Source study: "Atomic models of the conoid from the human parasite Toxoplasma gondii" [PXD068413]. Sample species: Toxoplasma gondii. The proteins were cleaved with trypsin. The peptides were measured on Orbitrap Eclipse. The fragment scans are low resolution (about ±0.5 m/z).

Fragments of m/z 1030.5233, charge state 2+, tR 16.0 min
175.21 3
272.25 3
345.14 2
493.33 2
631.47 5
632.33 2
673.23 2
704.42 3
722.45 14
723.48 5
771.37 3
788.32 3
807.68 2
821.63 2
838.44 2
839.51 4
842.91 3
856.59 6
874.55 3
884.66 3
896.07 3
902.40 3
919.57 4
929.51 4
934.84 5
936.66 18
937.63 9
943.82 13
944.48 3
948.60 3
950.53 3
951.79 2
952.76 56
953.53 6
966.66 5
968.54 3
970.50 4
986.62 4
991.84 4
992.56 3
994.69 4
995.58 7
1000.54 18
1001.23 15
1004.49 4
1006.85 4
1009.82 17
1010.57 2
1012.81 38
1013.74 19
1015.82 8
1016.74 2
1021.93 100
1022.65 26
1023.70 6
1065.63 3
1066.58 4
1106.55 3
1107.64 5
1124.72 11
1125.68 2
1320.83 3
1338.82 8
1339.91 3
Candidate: RLHLSDVDEAHRGQSPSR
Confidence: 0.99
Not ruled out: nothing close
PTMs: none
Molecular formula: C84H138N32O29
Calculated monoisotopic mass: 2059.0307 Da
Matched intensity: 51%
Bond coverage: 8 of 17
Protein match: Microtubule associated protein SPM1 (SPM1, S8F1Y1)
Species: Toxoplasma gondii
What each peak is: 1021.93 precursor-H2O++, 952.76 y17++, 936.66 b8+, 722.45 b6+, 943.82 b17++ or y17-H2O++, 1124.72 y10+, 937.63 b8+ M+1, 1338.82 y12+, 995.58 y9+, 1107.64 y10-NH3+, 631.47 y6+, 723.48 b6+ M+1, 919.57 b8-NH3+, 1320.83 y12-H2O+, 896.07 y16++, 1339.91 y12+ M+1, 1065.63 b9+, 175.21 y1+, 821.63 b7+, 632.33 y6+ M+1, 1125.68 y10+ M+1